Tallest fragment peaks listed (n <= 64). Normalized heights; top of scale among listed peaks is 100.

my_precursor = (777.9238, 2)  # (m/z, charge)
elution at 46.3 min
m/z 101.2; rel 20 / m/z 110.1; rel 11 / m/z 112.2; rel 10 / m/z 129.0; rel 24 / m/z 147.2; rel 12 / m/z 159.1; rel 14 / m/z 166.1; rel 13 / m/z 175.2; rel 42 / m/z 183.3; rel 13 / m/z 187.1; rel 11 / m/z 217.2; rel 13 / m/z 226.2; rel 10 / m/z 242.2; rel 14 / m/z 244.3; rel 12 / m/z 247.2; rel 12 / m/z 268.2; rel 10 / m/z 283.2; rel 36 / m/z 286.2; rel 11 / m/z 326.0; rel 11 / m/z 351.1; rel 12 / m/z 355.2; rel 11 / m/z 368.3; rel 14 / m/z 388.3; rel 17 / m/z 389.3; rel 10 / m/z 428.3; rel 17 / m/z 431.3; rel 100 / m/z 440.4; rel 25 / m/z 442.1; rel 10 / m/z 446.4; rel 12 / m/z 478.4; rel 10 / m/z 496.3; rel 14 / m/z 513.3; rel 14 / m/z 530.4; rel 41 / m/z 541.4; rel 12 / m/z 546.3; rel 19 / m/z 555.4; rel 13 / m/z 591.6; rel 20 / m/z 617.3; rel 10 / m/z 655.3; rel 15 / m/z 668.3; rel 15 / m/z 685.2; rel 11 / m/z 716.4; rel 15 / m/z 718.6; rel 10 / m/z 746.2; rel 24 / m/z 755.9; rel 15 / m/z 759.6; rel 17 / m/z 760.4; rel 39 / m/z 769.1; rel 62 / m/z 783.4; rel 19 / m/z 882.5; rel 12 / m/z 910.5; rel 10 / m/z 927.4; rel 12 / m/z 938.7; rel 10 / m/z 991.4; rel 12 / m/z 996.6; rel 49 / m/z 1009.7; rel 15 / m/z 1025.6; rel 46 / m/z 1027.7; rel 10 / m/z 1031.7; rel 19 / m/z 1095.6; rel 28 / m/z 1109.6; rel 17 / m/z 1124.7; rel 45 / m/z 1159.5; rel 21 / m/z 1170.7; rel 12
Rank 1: LMERPIVVAN[+0.9840]GQAR, 99%
PTMs: deamidation on N10; Formula: C66H115N21O20S; Theoretical neutral mass: 1553.8348 Da; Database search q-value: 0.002; Observed mass: 1553.833 Da; Residues the ladder does not order: L1-R4, P5-V7, G11-A13
Matched peaks:
175.2  y1
217.2  a2
431.3  y4
513.3  b4-NH3
530.4  b4
546.3  y5
591.6  y11++ or b11++
617.3  y6
716.4  y7
769.1  parent-H2O++
938.7  b8
1009.7  b9
1025.6  y10
1124.7  b10

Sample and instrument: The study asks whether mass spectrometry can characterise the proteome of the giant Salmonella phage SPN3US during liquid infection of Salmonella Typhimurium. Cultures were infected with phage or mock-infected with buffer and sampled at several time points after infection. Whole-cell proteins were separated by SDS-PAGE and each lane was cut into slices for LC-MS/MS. Proteolysis: trypsin. Spectrometer: Orbitrap Fusion Lumos. Expect fragment mass errors of up to 0.5 m/z.